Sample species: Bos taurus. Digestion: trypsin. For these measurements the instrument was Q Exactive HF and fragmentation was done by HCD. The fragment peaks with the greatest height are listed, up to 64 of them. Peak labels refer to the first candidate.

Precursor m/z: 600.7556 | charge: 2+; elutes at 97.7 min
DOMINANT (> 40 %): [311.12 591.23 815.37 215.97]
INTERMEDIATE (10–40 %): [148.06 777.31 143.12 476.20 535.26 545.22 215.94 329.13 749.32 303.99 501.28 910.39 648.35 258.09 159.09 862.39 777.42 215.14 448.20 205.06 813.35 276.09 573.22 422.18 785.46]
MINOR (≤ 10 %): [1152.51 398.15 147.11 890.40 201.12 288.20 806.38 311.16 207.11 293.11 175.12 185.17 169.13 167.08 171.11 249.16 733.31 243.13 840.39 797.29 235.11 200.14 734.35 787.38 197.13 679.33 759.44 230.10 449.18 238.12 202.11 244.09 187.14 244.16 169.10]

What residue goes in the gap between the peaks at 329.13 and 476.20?
The gap amounts to 147.07; the matching residue is phenylalanine (F) at residue mass 147.07.

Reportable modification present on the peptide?
Yep: carbamidomethylation on C2.

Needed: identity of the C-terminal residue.
Glutamate [E].

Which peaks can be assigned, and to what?
311.12 -> y2; 591.23 -> b5; 148.06 -> y1; 777.31 -> b6; 476.20 -> b4; 329.13 -> b3; 258.09 -> b2; 159.09 -> imm(W); 448.20 -> a4; 573.22 -> b5-H2O; 293.11 -> y2-H2O; 230.10 -> a2; 449.18 -> FDW internal

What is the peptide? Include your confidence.
PC(cam)AFDWIYE (almost certain)

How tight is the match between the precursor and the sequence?
The calculated m/z comes out at 600.7551, for an error of +0.7 ppm.

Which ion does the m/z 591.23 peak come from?
m/z: 591.23 | Ion: b5 | Description: the first 5 residues (PCAFD), charge 1+

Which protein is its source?
Nucleoside diphosphate kinase B (NME2, Q3T0Q4), residues 144 to 152.